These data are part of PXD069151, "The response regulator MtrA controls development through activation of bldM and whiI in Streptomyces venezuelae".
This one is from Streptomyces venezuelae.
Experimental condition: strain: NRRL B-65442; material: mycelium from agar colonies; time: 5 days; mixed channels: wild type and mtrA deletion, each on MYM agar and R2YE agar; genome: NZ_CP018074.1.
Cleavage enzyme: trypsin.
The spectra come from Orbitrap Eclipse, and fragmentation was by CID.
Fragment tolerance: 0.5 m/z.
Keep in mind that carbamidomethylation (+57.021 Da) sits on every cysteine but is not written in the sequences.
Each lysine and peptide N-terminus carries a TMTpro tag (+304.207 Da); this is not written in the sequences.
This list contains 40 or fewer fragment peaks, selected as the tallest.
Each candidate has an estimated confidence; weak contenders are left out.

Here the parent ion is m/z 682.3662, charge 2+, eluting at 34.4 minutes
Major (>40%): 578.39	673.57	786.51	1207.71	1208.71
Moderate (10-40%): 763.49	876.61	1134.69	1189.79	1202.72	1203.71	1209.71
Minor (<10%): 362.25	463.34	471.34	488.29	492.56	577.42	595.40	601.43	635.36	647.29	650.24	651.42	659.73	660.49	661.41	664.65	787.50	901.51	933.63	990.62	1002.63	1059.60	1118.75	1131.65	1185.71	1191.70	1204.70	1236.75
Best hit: GTDGQLGGQAR, secure
Chemical formula: C49[13C]7H95N17[15N]2O20
Mass error: +0.2 ppm
Bonds covered: 10 of 10
Order not fixed by the main ion series: none
Fragment matches: 362.25 b1, 463.34 b2, 471.34 y5-NH3, 488.29 y5, 578.39 b3, 601.43 y6, 635.36 b4, 673.57 precursor-H2O++, 763.49 b5, 786.51 y8, 787.50 y8 13C, 876.61 b6, 901.51 y9, 933.63 b7, 990.62 b8, 1002.63 y10, 1118.75 b9, 1189.79 b10